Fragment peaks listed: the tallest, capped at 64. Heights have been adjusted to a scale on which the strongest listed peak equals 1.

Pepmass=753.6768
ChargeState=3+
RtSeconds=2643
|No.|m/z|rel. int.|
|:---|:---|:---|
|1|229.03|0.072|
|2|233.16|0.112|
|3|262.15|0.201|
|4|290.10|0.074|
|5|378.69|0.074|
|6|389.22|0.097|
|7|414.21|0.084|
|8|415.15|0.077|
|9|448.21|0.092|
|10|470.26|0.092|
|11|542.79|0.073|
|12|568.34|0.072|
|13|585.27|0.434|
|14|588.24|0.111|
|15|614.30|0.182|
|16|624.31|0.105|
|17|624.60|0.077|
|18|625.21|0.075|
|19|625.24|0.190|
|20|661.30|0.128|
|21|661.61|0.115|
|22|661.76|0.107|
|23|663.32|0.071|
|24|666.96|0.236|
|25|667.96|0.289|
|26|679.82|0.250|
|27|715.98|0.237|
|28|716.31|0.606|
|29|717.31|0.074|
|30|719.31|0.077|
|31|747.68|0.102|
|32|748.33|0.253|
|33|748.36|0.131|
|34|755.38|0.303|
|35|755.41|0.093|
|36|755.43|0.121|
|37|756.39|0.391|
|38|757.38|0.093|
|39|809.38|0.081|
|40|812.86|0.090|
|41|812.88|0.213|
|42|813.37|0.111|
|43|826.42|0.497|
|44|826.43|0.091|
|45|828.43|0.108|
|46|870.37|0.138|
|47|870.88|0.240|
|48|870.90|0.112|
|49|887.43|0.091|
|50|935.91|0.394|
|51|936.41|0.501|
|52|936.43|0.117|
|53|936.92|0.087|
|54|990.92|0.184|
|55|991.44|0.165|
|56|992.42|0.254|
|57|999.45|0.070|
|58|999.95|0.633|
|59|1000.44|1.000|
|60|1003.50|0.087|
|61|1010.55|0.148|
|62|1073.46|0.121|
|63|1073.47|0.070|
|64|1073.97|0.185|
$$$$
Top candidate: IFQMDEHMGC[Carbamidomethyl]AIAGLHADSR, very strong
Modified residues: carbamidomethylation on C10 | Calculated monoisotopic mass: 2258.0031 Da | Matched intensity: 60% | Bond coverage: 15 of 19 | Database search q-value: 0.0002 | Organism: Candidatus Lokiarchaeum | Precursor neutral mass: 2258.009 Da | Order not shown by the fragments: G9-C10, G14-L15, A17-D18, S19-R20
Fragment assignments:
y18^2+ isotope	1000.44
y18^2+	999.95
y17^2+ isotope	936.41
y8	826.42
y5	585.27
y17^2+	935.91
y7	755.38
y13^2+	679.82
y16^2+ isotope	870.88
y19^3+	715.98
y18^3+	666.96
y15^2+	812.88
b10^2+	625.24
y19^2+ isotope	1073.97
b18-NH3^2+	990.92
y12^2+	614.30
y18-NH3^2+	991.44
y10	1010.55
y16^2+	870.37
y14^2+	748.36
y19^2+	1073.46
a2	233.16
parent-H2O^3+	747.68
b3	389.22
y4	448.21
y9^2+	470.26
y8-NH3	809.38
b12^2+	717.31
b18^2+	999.45

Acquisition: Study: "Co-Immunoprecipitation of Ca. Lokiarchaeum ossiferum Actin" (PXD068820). Organism(s): Candidatus Lokiarchaeum ossiferum. Sample details: material: formaldehyde-crosslinked cell lysate; treatment: IgG beads (control); extract: immunoprecipitation, on-bead digest. Digestion was done with trypsin. Note that the instrument was timsTOF HT.